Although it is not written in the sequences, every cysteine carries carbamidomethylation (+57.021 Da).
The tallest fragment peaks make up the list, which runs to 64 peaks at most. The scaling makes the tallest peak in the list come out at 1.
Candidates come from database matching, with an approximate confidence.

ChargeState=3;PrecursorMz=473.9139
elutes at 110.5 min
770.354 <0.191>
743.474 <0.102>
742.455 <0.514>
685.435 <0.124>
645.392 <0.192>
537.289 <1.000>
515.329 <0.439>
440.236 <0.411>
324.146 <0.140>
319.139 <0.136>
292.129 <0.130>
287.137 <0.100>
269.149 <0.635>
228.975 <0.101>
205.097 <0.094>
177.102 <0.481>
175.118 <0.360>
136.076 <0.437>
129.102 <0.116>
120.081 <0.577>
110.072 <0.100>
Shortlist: {"WHLFDALPGAHR": "good"}
Calculated mass: 1418.7208 Da
Mass error: -0.6 ppm
Intensity explained: 54%
Cleavages seen: 5 of 11
Protein: Probable acyl-coenzyme A oxidase acox-1.5 (acox-1.5, P34355)
Protein positions: 54-65
Precursor neutral mass: 1418.720 Da
Assignments: imm. H at 110.07; imm. F at 120.08; y1+ at 175.12; y5++ at 269.15; b2+ at 324.15; y4+ at 440.24; y5+ at 537.29; b6+ at 770.35
Further peaks fit a co-eluting peptide: GFGGIGGLLR, 2+, precursor 473.78. Ions: b2+ at 205.10; b4+ at 319.14; y5+ at 515.33; y7+ at 685.44; y8+ at 742.46

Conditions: The sample originates from Caenorhabditis elegans. Sample details: material: whole animals, neuronal proteins labelled by TurboID; genotype: pan-neuronal pkc-1(A160E) gain of function; pan-neuronal TurboID; time: young adult; extract: streptavidin-enriched proteins, total peptides. The proteins underwent trypsin digestion. Setup: Q Exactive HF, HCD.